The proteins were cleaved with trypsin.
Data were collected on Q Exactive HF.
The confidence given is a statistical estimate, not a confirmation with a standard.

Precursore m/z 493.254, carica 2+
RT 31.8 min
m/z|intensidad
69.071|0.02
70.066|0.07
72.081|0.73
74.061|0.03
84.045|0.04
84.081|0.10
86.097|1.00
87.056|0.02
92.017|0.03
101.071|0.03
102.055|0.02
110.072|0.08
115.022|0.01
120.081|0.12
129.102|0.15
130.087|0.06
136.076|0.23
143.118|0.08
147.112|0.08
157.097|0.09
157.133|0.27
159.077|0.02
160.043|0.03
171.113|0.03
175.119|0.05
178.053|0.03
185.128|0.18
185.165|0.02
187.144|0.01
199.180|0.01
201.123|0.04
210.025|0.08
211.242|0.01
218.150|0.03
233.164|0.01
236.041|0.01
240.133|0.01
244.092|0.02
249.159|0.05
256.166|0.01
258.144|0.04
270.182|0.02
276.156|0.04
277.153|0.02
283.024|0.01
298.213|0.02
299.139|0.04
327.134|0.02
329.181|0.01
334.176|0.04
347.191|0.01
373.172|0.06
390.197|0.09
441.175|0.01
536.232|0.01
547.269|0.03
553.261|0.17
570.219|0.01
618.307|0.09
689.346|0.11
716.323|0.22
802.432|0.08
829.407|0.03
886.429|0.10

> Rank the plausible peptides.
VGIYYNEK
Match confidence: 99%

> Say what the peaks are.
72.081: Imm-V
84.045: Imm-E-H2O
84.081: Imm-K-NH3
86.097: Imm-L/I
87.056: Imm-N
102.055: Imm-E
129.102: a2
130.087: y1-NH3
136.076: Imm-Y
143.118: internal GI-CO
147.112: y1
157.097: b2
171.113: internal GI
244.092: internal NE
249.159: internal IY-CO
258.144: y2-H2O
270.182: b3
276.156: y2
277.153: internal IY
299.139: internal YY-CO
327.134: internal YY
334.176: internal GIY
373.172: y3-NH3
390.197: y3
441.175: internal YYN
536.232: y4-NH3
553.261: y4
570.219: internal YYNE
716.323: y5
829.407: y6
886.429: y7